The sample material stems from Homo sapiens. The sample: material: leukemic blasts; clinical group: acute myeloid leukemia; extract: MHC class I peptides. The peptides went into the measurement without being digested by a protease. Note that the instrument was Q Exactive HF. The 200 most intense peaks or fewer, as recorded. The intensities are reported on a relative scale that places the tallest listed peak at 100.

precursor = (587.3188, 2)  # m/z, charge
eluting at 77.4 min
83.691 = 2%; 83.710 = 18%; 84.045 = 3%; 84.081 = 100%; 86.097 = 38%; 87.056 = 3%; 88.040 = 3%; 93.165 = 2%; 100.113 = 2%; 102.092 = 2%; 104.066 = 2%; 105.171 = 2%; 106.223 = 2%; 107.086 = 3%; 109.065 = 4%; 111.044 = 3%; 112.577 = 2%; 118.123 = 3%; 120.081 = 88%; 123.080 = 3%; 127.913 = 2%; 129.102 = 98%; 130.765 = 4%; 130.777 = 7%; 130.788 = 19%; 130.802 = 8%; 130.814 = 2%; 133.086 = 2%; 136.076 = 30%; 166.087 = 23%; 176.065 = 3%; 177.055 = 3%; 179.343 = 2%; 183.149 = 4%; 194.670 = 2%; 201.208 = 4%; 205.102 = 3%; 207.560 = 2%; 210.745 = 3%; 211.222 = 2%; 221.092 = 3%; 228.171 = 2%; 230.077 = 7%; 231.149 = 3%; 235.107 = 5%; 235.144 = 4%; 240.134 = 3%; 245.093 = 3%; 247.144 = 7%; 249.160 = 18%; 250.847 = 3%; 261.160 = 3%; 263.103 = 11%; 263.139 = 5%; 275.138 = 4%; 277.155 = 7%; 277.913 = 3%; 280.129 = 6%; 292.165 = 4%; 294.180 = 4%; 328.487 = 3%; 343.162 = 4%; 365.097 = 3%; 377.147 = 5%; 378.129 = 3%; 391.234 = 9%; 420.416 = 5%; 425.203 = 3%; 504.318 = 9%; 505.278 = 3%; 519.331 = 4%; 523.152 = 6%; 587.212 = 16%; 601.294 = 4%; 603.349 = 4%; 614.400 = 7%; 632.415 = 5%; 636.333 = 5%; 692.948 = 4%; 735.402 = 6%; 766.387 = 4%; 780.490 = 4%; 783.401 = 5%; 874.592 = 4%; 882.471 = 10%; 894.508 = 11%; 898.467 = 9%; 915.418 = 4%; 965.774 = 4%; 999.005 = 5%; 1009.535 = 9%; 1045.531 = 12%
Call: KYVKIFDNF 0.99
Modifications: none
Chemical formula: C58H84N12O14
Theoretical neutral mass: 1172.6230 Da
Error: +0.0 ppm
Cleavages seen: 7 of 8
From protein: Zinc finger protein 195 (ZNF195, O14628)
Protein's organism: Homo sapiens
Residues whose order the peaks leave open: F6-D7
Peak assignments:
mz,ion
84.081,K-NH3 immonium
86.097,L/I immonium
87.056,N immonium
88.040,D immonium
120.081,F immonium
136.076,Y immonium
166.087,y1
263.103,y2-NH3
275.138,b2-NH3
280.129,y2
292.165,b2
377.147,y3-H2O
378.129,y3-NH3
391.234,b3
504.318,int(YVKI)
519.331,b4
614.400,b5-H2O
632.415,b5
783.401,y6
882.471,y7
894.508,b7
1045.531,y8
Likely also present: IYYVDVQKF [z=2] - b2 277.155, y2 294.180, y5 636.333, y6 735.402, y7 898.467, b8 1009.535